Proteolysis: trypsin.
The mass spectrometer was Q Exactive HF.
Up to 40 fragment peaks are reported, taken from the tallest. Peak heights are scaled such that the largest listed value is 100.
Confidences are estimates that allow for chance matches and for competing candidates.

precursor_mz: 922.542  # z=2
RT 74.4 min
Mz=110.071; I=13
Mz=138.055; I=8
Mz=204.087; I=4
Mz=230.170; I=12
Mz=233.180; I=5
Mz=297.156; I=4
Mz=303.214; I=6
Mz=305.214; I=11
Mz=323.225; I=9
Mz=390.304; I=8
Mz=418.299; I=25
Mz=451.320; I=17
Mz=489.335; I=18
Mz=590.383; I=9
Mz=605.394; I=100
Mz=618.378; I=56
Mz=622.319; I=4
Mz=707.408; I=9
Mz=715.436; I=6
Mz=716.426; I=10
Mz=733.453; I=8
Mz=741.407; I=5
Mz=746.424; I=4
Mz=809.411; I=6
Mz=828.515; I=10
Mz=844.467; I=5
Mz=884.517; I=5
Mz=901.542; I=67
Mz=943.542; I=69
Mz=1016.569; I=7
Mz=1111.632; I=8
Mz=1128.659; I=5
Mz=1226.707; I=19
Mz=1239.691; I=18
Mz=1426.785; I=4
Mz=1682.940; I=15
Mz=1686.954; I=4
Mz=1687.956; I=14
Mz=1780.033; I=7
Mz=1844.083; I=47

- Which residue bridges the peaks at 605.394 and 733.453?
  Delta = 128.059; match: glutamine (Q) (residue mass 128.059).

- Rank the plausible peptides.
  [TMTpro]-LAEPLDPAQPGK[TMTpro], 99%

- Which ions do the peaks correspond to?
  y1 at 451.320 | y3 at 605.394 | y4 at 733.453 | y6 at 901.542 | y7 at 1016.569 | y9 at 1226.707 | y11 at 1426.785 | b1 at 418.299 | b2 at 489.335 | b3 at 618.378 | b4 at 715.436 | b5 at 828.515 | b6 at 943.542 | b8 at 1111.632 | b9 at 1239.691 | y4-NH3 at 716.426 | y6-NH3 at 884.517 | a1 at 390.304 | a3 at 590.383 | parent at 1844.083 | int(PAQ) at 297.156 | int(PLDPAQ) at 622.319 | whole tag at 305.214

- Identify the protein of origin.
  Cytoplasmic aconitate hydratase (Aco1, Q63270), residues 8 to 19.

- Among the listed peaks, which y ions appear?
  y1, y3, y4, y6, y7, y9 and y11.

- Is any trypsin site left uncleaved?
  Missed cleavages: none.